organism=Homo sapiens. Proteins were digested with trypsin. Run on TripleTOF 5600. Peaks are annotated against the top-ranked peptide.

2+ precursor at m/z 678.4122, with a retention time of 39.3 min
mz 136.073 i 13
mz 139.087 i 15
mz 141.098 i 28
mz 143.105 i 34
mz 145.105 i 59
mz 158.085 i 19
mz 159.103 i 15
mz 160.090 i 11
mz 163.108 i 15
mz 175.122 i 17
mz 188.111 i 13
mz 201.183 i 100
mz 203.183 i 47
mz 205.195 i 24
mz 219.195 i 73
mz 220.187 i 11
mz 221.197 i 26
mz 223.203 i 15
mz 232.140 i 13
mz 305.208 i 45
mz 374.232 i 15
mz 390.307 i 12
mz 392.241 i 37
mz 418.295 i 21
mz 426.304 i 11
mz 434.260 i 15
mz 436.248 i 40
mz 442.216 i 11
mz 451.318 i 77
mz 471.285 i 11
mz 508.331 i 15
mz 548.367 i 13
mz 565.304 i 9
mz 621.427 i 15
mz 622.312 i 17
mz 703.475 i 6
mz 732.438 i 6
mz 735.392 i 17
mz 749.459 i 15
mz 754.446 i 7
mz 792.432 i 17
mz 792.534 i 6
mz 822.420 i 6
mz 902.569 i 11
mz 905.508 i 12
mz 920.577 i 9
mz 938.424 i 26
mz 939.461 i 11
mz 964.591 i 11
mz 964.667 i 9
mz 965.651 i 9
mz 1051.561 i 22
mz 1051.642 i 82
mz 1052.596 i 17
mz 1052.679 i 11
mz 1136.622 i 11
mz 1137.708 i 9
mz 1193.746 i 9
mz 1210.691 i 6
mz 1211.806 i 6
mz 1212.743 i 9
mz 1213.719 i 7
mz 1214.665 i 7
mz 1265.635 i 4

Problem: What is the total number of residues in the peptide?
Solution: 7 residues in total.

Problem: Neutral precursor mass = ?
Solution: 1354.810 Da. Working: subtract the proton mass 1.00728 from the m/z, then multiply by 2.

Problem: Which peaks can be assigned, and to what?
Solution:
451.318 → y(1)
621.427 → y(3)
920.577 → y(6)
436.248 → b(1)
565.304 → b(2)
622.312 → b(3)
735.392 → b(4)
792.432 → b(5)
905.508 → b(6)
902.569 → y(6)-H2O

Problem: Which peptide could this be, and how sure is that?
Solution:
- [iTRAQ8plex]-MEGIGLK[iTRAQ8plex] | 0.99